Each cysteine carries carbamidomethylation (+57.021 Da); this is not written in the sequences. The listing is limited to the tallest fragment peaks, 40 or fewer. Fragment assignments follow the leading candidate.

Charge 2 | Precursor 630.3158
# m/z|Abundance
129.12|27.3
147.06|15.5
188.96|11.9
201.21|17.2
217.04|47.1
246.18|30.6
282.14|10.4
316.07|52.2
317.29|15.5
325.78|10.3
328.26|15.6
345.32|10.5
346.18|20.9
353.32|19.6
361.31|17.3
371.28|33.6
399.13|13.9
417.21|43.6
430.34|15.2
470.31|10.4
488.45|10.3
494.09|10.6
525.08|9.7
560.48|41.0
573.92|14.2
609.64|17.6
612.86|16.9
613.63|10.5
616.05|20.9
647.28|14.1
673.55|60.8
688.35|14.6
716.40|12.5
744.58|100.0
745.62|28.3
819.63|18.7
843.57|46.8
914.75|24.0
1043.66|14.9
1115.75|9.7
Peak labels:
246.18 y2 +AR
361.31 y3 +D
560.48 y5 +AQ
673.55 y6 +L
744.58 y7 +A
843.57 y8 +V
914.75 y9 +A
1043.66 y10 +E
217.04 b2 +TD
346.18 b3 +E
417.21 b4 +A
328.26 b3-H2O
399.13 b4-H2O
488.45 a5
745.62 y7 13C
Candidate: TDEAVALAQDAR
Confidence in the match: high, 99%
Mods: none
Theoretical neutral mass: 1258.6153 Da
Error: +1.4 ppm

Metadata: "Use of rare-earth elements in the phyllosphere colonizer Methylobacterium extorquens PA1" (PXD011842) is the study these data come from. The biological source of the sample is Methylorubrum extorquens PA1. Proteins were cut into peptides with trypsin. The spectra come from Orbitrap Fusion, and fragmentation was by HCD. Fragment m/z values are accurate only to about 0.5.